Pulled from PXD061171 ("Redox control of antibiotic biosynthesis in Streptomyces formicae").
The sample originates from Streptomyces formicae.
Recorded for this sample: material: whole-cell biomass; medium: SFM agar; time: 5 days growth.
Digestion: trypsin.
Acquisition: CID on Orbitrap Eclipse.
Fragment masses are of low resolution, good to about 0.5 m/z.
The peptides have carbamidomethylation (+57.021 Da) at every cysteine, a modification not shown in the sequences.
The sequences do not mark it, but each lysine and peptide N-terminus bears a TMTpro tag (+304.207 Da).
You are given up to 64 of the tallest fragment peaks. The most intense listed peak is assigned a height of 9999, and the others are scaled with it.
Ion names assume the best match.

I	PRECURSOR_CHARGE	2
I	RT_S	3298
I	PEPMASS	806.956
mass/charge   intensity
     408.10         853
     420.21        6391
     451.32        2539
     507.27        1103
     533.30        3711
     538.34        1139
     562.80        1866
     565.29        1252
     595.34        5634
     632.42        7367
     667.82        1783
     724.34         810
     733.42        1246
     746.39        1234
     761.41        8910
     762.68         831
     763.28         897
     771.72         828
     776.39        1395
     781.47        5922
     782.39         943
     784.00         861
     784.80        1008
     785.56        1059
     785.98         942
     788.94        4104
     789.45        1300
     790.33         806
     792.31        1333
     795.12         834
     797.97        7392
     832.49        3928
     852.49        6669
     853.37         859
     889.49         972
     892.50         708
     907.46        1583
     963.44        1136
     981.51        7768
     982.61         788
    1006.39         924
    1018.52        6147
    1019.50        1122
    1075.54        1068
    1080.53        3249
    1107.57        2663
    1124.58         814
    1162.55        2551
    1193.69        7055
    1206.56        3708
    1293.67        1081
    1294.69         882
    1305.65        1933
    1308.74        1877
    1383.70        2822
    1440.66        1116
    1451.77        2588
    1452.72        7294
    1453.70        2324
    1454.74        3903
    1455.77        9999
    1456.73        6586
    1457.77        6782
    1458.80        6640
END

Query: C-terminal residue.
Lysine, i.e. K.

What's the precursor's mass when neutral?
Neutral mass: 1611.897 Da; formula: (m/z − 1.00728) × 2.

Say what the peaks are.
  420.21 b1+
  451.32 y1+
  533.30 b2+
  538.34 y2+
  595.34 y3+
  632.42 b3+
  724.34 y4+
  733.42 a4+
  761.41 b4+
  781.47 y5+
  782.39 y5+ isotope
  797.97 precursor-H2O++
  832.49 b5+
  852.49 y6+
  853.37 y6+ isotope
  889.49 b6+
  981.51 y7+
  982.61 y7+ isotope
  1018.52 b7+
  1019.50 b7+ isotope
  1075.54 b8+
  1080.53 y8+
  1162.55 b9+
  1193.69 y9+

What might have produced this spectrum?
  DLVEAGEGSK, 0.99

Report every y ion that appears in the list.
y1, y2, y3, y4, y5, y6, y7, y8 and y9.

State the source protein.
Transcriptional regulator, GntR family (KY5_3710c, A0A291QAY7), residues 32 to 41.

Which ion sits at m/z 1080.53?
m/z 1080.53 is y8+: the last 8 residues (VEAGEGSK), charge 1+.